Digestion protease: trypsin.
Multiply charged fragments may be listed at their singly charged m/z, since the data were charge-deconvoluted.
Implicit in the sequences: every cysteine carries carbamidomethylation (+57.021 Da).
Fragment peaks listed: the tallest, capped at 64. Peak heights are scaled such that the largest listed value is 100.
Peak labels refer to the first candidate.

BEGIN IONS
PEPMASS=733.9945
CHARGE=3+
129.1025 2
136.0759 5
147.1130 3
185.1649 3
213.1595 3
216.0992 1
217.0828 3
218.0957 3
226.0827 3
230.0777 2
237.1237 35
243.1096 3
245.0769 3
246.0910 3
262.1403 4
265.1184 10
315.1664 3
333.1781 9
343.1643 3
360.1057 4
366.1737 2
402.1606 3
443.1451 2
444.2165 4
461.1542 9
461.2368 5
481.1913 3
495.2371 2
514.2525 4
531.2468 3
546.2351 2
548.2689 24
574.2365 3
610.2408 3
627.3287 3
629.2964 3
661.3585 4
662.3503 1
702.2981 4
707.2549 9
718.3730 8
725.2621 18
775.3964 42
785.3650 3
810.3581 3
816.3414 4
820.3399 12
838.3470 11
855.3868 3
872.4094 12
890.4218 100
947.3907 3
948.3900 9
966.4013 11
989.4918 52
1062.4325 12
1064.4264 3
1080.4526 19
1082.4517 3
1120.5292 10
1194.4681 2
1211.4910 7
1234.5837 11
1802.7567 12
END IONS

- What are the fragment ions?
  y1 +K 147.1130 | y2 +D 262.1403 | y3 +A 333.1781 | y4 +Q 461.2368 | y5 +S 548.2689 | y6 +L 661.3585 | y7 +G 718.3730 | y8 +G 775.3964 | y9 +D 890.4218 | y10 +V 989.4918 | y11 +M 1120.5292 | y12 +N 1234.5837 | b2 +TY 265.1184 | b4 +TD 481.1913 | b5 +E 610.2408 | b6 +D 725.2621 | b7 +L 838.3470 | b8 +Q 966.4013 | b9 +N 1080.4526 | b10 +M 1211.4910 | y1-18 129.1025 | y3-18 315.1664 | y5-17 531.2468 | y9-18 872.4094 | b6-18 707.2549 | b7-18 820.3399 | b8-18 948.3900 | b9-18 1062.4325 | b10-17 1194.4681 | a2 237.1237 | a7 810.3581 | int. SQ 216.0992 | int. TD 217.0828 | int. NM-28 218.0957 | int. DGG 230.0777 | int. QN 243.1096 | int. DE 245.0769 | int. NM 246.0910 | int. DGGL 343.1643 | int. DED 360.1057 | int. SQAD 402.1606 | int. TDED 461.1542 | imm. Y 136.0759

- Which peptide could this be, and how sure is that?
  TYTDEDLQNMVDGGLSQADK (prob. 0.99)

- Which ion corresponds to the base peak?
  It is y9 at m/z 890.4218: the last 9 residues (DGGLSQADK), charge 1+.

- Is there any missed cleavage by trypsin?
  No, none.